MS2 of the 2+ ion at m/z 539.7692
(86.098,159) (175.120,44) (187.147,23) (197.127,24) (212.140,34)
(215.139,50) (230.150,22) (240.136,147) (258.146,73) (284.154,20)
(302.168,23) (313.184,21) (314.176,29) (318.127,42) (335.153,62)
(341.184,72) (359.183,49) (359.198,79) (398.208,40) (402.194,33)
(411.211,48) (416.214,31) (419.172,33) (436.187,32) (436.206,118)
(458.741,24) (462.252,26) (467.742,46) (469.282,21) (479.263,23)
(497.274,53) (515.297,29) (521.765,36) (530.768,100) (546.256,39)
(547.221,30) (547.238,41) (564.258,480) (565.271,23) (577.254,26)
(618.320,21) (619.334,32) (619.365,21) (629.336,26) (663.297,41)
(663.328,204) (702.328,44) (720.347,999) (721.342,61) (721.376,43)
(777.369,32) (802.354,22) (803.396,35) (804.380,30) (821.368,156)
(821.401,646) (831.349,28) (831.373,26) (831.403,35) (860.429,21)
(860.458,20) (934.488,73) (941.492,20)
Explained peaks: y1 (175.120); y2 (335.153); y3 (436.206); y4 (564.258); y5 (663.328); y6 (720.347); y7 (821.401); y7++ (411.211); y8 (934.488); y8++ (467.742); b3 (258.146); b4 (359.198); b5 (416.214); y2-NH3 (318.127); y3-NH3 (419.172); y4-H2O (546.256); y4-NH3 (547.238); y6-H2O (702.328); y7-H2O (803.396); y7-NH3 (804.380); y7-H2O++ (402.194); y8-H2O++ (458.741); b3-H2O (240.136); b4-H2O (341.184); b5-H2O (398.208); b6-H2O (497.274); a3 (230.150); precursor-H2O++ (530.768); internal LT-CO (187.147); internal LT (215.139); immonium L/I (86.098)
Best candidate: GSLTGVQTC[+57.0215]R
Reliability: 0.99
Alternative assignments: none
Mods: carbamidomethylation on C9 | Share of listed intensity explained: 79% | Protein: Endosialin (CD248, Q9HCU0) | Position in protein: 745-754 | Precursor neutral mass: 1077.524 Da | Order taken from the database: G1-S2

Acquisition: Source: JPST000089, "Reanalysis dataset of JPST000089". The material is from Homo sapiens. Sample conditions: strain: TIG-120; material: dermal fibroblast cells. enzyme=trypsin. Measured on TripleTOF 5600.